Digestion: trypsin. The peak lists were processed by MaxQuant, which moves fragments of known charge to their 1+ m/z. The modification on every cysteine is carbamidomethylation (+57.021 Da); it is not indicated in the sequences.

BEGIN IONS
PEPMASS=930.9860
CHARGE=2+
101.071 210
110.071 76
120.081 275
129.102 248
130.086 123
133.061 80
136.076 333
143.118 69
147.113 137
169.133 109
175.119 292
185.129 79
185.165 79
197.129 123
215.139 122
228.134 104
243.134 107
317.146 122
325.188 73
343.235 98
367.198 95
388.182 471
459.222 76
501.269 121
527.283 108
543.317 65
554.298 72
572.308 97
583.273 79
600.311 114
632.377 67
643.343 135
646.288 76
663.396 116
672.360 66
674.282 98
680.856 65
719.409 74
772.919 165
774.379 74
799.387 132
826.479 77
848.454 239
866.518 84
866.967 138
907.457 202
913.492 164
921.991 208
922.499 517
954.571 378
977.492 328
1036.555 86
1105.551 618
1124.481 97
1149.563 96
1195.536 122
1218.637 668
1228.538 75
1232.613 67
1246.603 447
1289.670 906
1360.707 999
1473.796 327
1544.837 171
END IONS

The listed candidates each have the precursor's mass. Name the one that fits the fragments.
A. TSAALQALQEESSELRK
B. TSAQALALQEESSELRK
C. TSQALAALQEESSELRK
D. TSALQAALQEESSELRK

Selected: C, TSQALAALQEESSELRK. Matched b and y ions stand at 10 for A, 13 for B, 18 for C and 13 for D.

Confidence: very strong, 99%
Matched peaks: 101.071 (immonium Q), 129.102 (y(1)-H2O), 130.086 (y(1)-NH3), 147.113 (y(1)), 185.129 (internal-AL), 215.139 (internal-EL-CO), 243.134 (internal-EL), 317.146 (b(3)), 388.182 (b(4)), 501.269 (b(5)), 554.298 (b(6)-H2O), 572.308 (b(6)), 632.377 (y(5)), 643.343 (b(7)), 680.856 (y(12)++), 719.409 (y(6)), 772.919 (y(14)++), 848.454 (y(7)), 921.991 (precursor-H2O++), 977.492 (y(8)), 1105.551 (y(9)), 1218.637 (y(10)), 1289.670 (y(11)), 1360.707 (y(12)), 1473.796 (y(13)), 1544.837 (y(14))